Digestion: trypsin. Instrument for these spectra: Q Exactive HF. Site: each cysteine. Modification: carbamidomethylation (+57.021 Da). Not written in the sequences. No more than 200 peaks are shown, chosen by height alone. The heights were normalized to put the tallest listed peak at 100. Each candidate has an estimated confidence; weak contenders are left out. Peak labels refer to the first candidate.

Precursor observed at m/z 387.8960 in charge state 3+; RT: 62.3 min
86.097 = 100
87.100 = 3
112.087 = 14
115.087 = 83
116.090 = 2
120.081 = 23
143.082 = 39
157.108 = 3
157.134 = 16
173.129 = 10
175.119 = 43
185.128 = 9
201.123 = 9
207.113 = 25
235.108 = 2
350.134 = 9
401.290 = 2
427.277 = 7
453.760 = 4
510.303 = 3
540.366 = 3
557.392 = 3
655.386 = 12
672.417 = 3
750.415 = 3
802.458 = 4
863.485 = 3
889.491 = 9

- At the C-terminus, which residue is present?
  The residue is arginine (R).

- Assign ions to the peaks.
  * 175.119 = y1+
* 557.392 = y4+
* 672.417 = y5+
* 453.760 = y7++
* 510.303 = y8++
* 143.082 = b2+
* 157.108 = y1-H2O+
* 427.277 = y3-NH3+
* 540.366 = y4-NH3+
* 655.386 = y5-NH3+
* 802.458 = y6-NH3+
* 889.491 = y7-NH3+
* 115.087 = a2+
* 157.134 = int AL-CO
* 173.129 = int LS-CO
* 185.128 = int AL
* 201.123 = int LS
* 207.113 = int SF-CO
* 235.108 = int SF
* 350.134 = int SFD
* 86.097 = imm. L/I
* 112.087 = imm. R-NH3
* 120.081 = imm. F
* 87.100 = imm. L/I isotope
* 116.090 = a2+ isotope

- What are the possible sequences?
  AALSFDLLRR (0.99)

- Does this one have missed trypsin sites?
  Cleavage was missed after R9, for a total of 1.

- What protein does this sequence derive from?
  Cysteine--tRNA ligase (cysS, A0AAJ5SI52, Microbacterium maritypicum), residues 44 to 53.